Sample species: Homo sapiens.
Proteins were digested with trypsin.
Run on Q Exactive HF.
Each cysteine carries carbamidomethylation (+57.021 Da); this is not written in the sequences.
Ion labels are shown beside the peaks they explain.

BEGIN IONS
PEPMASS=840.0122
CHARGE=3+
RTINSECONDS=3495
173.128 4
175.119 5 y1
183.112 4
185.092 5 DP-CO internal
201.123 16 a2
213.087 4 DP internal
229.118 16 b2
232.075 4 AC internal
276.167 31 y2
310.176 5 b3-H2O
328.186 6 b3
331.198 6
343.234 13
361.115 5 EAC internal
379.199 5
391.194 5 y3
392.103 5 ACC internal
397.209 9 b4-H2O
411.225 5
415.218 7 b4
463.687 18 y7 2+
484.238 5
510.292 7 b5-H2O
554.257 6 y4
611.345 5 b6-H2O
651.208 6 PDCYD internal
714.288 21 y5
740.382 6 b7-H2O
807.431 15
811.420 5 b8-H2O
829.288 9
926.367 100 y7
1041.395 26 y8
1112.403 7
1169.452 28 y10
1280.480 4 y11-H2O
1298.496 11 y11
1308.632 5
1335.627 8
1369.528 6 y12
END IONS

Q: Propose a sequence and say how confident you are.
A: EVVSLTEACCAEGADPDCYDTR, probability 99%

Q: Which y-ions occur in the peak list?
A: y1, y2, y3, y4, y5, y7, y8, y10, y11 and y12.

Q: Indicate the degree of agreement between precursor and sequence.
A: Taking 840.0104 as the calculated m/z, the error equals +2.1 ppm.

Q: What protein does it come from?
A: Vitamin D-binding protein (GC, P02774), residues 66 to 87.

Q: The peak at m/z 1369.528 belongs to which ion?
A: The ion y12 accounts for m/z 1369.528: the last 12 residues (AEGADPDCYDTR), charge 1+.